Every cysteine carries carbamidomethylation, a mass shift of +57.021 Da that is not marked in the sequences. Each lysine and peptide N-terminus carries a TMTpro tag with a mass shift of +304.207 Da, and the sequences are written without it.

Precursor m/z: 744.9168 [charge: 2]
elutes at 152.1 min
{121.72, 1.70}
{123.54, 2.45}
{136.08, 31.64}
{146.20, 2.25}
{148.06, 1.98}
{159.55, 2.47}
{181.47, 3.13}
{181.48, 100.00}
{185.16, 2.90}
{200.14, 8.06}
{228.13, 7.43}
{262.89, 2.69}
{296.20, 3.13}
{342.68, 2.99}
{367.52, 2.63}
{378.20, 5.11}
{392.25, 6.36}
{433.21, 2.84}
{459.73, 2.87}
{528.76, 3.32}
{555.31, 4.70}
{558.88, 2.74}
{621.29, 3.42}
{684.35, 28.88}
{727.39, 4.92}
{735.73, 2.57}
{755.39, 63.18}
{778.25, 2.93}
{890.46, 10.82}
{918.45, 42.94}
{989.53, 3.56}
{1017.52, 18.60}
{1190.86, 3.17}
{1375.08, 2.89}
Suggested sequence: SYEAYVLNII, probability 0.99
Modified residues: only the fixed ones
Molecular formula: C64[13C]7H110N12[15N]2O20
Theoretical neutral mass: 1487.8196 Da
Precursor mass error: -0.4 ppm
Matched intensity: 59%
Bond coverage: 6 of 9
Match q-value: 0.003
Source protein: Sodium/potassium-transporting ATPase subunit beta-1 (Atp1b1, P14094)
Organism: Mus musculus
Neutral mass: 1487.819 Da
Order not fixed by the main ion series: L7-I10
Marked peaks:
mz,ion
392.25,b1
555.31,b2
684.35,b3
755.39,b4
918.45,b5
1017.52,b6
727.39,a4
890.46,a5
989.53,a6
200.14,internal LN-CO
228.13,internal LN
136.08,imm(Y)

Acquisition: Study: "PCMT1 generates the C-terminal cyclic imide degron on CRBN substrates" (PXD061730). Species in the dataset: Homo sapiens and Mus musculus. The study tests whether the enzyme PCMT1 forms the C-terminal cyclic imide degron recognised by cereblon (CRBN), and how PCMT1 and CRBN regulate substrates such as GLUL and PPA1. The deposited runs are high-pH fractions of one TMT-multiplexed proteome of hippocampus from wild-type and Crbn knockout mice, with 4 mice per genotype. Sample conditions: run type: fraction series; material: hippocampus; tmt channels: wild type and Crbn knockout mice (4 each); fraction: 14. Cleaved with trypsin. Measured on Orbitrap Eclipse (HCD).